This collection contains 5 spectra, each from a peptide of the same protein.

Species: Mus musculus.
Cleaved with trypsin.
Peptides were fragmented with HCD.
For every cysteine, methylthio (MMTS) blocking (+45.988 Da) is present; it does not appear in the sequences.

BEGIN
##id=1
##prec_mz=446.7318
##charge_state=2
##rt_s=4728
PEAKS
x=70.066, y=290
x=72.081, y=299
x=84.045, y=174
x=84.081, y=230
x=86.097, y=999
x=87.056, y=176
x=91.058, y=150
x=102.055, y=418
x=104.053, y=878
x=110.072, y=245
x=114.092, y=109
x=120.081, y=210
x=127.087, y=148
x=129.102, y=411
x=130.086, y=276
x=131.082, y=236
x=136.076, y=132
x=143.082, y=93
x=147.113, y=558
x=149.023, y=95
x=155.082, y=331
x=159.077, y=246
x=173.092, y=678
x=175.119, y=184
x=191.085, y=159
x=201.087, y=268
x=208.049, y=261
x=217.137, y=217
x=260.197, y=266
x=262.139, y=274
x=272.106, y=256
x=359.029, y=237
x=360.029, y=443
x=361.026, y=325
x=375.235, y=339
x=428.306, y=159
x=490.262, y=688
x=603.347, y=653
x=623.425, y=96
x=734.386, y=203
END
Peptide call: ASMLDISR
Confidence in the match: 0.99
Identified fragments: 86.097 is immonium L/I; 104.053 is immonium M; 131.082 is a2; 159.077 is b2; 175.119 is y1; 272.106 is b3-H2O; 375.235 is y3; 490.262 is y4; 603.347 is y5; 734.386 is y6

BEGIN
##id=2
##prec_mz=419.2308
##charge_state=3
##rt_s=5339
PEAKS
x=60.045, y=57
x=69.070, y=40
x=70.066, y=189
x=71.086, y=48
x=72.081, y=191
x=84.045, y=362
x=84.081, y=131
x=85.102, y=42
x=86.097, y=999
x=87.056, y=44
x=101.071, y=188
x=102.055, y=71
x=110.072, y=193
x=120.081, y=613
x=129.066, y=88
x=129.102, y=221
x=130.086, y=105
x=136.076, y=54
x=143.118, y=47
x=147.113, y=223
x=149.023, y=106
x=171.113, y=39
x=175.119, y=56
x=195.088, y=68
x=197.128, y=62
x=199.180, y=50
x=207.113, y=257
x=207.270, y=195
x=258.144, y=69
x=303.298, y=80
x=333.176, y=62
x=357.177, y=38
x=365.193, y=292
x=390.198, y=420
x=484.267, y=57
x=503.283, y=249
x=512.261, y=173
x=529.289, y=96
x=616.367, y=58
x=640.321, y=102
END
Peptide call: HGLGFQIIGGEK
Confidence in the match: 0.99
Identified fragments: 84.045 is immonium E-H2O; 84.081 is immonium K-NH3; 86.097 is immonium L/I; 101.071 is immonium Q; 102.055 is immonium E; 110.072 is immonium H; 120.081 is immonium F; 129.102 is y1-H2O; 130.086 is y1-NH3; 143.118 is internal GL-CO; 147.113 is y1; 171.113 is internal GL; 195.088 is b2; 258.144 is y2-H2O; 333.176 is y3; 357.177 is internal IGGE; 365.193 is b4; 390.198 is y4; 484.267 is a5; 503.283 is y5; 512.261 is b5; 616.367 is y6; 640.321 is b6

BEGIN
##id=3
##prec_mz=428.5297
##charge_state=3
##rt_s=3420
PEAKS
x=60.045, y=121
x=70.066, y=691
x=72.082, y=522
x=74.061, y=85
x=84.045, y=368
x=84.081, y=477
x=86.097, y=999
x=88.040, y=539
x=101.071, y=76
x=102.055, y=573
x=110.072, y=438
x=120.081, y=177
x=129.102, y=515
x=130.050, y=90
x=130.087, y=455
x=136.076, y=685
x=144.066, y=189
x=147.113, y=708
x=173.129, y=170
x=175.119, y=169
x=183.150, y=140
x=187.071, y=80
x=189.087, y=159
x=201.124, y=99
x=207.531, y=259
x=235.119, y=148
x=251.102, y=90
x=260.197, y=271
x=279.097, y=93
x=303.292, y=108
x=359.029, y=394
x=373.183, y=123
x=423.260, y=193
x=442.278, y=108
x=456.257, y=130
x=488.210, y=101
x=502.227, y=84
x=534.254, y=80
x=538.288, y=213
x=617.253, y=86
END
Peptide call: DTRDEEDYLK
Confidence in the match: 0.99
Identified fragments: 74.061 is y1++; 84.045 is immonium E-H2O; 84.081 is immonium K-NH3; 86.097 is immonium L/I; 88.040 is a1; 102.055 is immonium E; 129.102 is y1-H2O; 130.087 is y1-NH3; 136.076 is immonium Y; 147.113 is y1; 189.087 is a2; 251.102 is internal DY-CO; 260.197 is y2; 279.097 is internal DY; 373.183 is b3; 423.260 is y3; 488.210 is b4; 502.227 is internal TRDE; 534.254 is y8++; 538.288 is y4; 617.253 is b5

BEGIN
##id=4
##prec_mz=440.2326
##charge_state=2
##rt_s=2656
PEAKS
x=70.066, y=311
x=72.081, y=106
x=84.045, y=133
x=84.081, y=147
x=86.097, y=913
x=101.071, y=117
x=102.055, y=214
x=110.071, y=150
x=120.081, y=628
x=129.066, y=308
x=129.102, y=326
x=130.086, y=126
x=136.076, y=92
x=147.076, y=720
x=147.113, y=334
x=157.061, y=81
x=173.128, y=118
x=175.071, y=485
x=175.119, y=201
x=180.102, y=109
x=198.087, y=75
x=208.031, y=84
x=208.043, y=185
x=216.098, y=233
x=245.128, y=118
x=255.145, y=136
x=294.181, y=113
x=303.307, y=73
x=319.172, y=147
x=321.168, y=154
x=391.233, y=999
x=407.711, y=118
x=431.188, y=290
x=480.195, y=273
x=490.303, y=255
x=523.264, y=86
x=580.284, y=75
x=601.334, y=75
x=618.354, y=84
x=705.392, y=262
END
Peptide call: SSSQVPFK
Confidence in the match: 0.99
Identified fragments: 70.066 is immonium P; 72.081 is immonium V; 84.045 is immonium Q-NH3; 84.081 is immonium K-NH3; 101.071 is immonium Q; 120.081 is immonium F; 129.102 is y1-H2O; 130.086 is y1-NH3; 147.076 is a2; 147.113 is y1; 157.061 is b2-H2O; 175.071 is b2; 198.087 is internal SQ-H2O; 216.098 is internal SQ; 245.128 is internal PF; 294.181 is y2; 391.233 is y3; 490.303 is y4; 601.334 is y5-NH3; 705.392 is y6
Likely interfering peptide: HGGGGGGFGGGGFGSR, 3+, precursor 440.87. Ions: 175.119 is y1; 319.172 is y3; 480.195 is b7; 523.264 is y5; 580.284 is y6

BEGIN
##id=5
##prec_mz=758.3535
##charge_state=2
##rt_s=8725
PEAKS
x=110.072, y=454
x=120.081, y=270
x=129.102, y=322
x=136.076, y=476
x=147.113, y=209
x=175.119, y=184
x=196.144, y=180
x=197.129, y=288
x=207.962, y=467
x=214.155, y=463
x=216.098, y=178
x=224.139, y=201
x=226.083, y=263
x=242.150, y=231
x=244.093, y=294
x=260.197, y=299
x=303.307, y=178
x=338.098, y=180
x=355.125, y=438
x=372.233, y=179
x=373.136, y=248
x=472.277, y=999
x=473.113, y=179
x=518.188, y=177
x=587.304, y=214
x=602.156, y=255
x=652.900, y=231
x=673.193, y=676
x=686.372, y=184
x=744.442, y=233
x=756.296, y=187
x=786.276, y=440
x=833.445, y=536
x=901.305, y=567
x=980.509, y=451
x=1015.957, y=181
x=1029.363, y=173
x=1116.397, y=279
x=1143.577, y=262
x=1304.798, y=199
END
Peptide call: ENEYFFVDPDLK
Confidence in the match: 0.99
Identified fragments: 120.081 is immonium F; 129.102 is y1-H2O; 136.076 is immonium Y; 147.113 is y1; 216.098 is a2; 226.083 is b2-H2O; 244.093 is b2; 260.197 is y2; 355.125 is b3-H2O; 373.136 is b3; 472.277 is y4; 518.188 is b4-H2O; 587.304 is y5; 686.372 is y6; 833.445 is y7; 980.509 is y8; 1143.577 is y9
Likely interfering peptide: QLIIVHGPPEASQDLAECCR, 3+, precursor 757.69. Ions: 175.119 is y1; 242.150 is b2; 473.113 is y3; 602.156 is y4; 673.193 is y5; 786.276 is y6; 901.305 is y7; 1029.363 is y8; 1116.397 is y9

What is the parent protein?
Tyrosine-protein phosphatase non-receptor type 13 (Ptpn13, Q64512).